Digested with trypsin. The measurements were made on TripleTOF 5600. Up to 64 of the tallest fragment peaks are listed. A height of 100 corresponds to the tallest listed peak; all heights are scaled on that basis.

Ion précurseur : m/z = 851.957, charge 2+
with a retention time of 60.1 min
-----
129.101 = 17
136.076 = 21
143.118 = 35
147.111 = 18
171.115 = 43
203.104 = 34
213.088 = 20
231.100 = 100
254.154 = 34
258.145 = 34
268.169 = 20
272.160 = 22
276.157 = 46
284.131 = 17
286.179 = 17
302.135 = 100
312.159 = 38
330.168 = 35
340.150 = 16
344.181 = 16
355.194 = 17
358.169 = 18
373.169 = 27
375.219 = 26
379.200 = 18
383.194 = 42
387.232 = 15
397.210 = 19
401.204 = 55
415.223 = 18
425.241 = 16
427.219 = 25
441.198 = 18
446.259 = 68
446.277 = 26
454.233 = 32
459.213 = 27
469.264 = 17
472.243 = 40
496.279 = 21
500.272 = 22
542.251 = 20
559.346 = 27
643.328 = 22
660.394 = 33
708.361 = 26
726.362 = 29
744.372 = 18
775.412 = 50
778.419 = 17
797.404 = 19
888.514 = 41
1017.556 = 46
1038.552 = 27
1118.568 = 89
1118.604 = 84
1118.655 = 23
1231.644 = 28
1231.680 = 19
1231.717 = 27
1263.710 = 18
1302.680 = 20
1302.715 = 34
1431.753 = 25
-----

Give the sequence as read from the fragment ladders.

The precursor, m/z 851.957 with charge state 2+, has neutral mass 1701.899 Da.

Reading the y ions from the C-terminus, with water plus a proton (19.018) as the start:
y1 147.111: +128.093 = K
y2 276.157: +129.046 = E
y3 375.219: +99.062 = V
y4 446.259: +71.040 = A
y5 559.346: +113.087 = L/I
y6 660.394: +101.048 = T
y7 775.412: +115.018 = D
y8 888.514: +113.102 = L/I
y9 1017.556: +129.042 = E
y10 1118.604: +101.048 = T
y11 1231.680: +113.076 = L/I
y12 1302.715: +71.035 = A
y13 1431.753: +129.038 = E
Last y -> MH+ (whole peptide): 271.15 = residues not identified by this step

Starting from a proton (1.007), the b series reads from the N-terminus:
b2 171.115: +170.108 = a gap that fits A + V, or G + L/I (order open)
b3 272.160: +101.045 = T
b4 401.204: +129.044 = E
b5 472.243: +71.039 = A

From these steps alone: <170.108>TEALTELDTLAVEK. Any L could be I.

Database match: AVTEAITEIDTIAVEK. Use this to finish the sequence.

- AV: calculated 170.106, observed 170.108
Peptide mass: 1701.904 Da (calculated).

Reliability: almost certain
Matched peaks: [(231.100, "int(TE)"), (302.135, "int(TEA)"), (1118.604, "y10"), (446.259, "y4"), (401.204, "b4"), (775.412, "y7"), (276.157, "y2"), (1017.556, "y9"), (171.115, "b2"), (383.194, "b4-H2O"), (888.514, "y8"), (472.243, "b5"), (143.118, "a2"), (330.168, "int(VTE)"), (203.104, "int(TE-CO)"), (254.154, "b3-H2O"), (258.145, "y2-H2O"), (1302.715, "y12"), (660.394, "y6"), (454.233, "b5-H2O"), (559.346, "y5"), (375.219, "y3"), (1431.753, "y13"), (272.160, "b3"), (500.272, "y9-H2O^2"), (213.088, "int(TE-H2O)"), (1231.680, "y11"), (797.404, "b8-H2O"), (147.111, "y1"), (286.179, "int(AIT)"), (344.181, "int(ITE)")]